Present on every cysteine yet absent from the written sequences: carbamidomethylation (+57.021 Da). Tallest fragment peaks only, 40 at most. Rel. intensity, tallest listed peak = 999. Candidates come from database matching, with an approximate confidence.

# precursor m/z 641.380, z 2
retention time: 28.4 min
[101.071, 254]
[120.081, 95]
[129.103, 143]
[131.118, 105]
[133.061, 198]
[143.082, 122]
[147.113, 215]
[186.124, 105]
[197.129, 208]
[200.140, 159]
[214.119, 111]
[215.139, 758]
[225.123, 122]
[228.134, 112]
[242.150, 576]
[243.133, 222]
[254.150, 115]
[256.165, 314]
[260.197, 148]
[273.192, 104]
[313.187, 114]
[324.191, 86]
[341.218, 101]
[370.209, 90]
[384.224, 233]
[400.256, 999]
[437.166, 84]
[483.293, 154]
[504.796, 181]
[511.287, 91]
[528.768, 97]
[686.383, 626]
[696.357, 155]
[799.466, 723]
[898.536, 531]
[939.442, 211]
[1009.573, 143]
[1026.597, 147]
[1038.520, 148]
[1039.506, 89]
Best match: AAIQVIGTQPGVK
Conf.: 0.99
Alternative assignments: -
Molecular formula: C57H100N16O17
Calculated mass: 1280.7452 Da
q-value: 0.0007
Order not shown by the fragments: G7-Q9, P10-V12
Marked peaks:
* 101.07 = immonium Q
* 129.10 = y1-H2O
* 143.08 = b2
* 147.11 = y1
* 200.14 = internal QV-CO
* 228.13 = internal QV
* 242.15 = internal IQ
* 254.15 = internal PGV
* 256.17 = b3
* 313.19 = internal AIQ
* 341.22 = internal IQV
* 384.22 = b4
* 400.26 = y4
* 483.29 = b5
* 504.80 = y10-H2O++
* 511.29 = y5-NH3
* 686.38 = y7
* 799.47 = y8
* 898.54 = y9
* 1009.57 = y10-NH3
* 1026.60 = y10

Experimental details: The protease here was trypsin. Mass spectrometer: Q Exactive HF. Fragmentation method: HCD.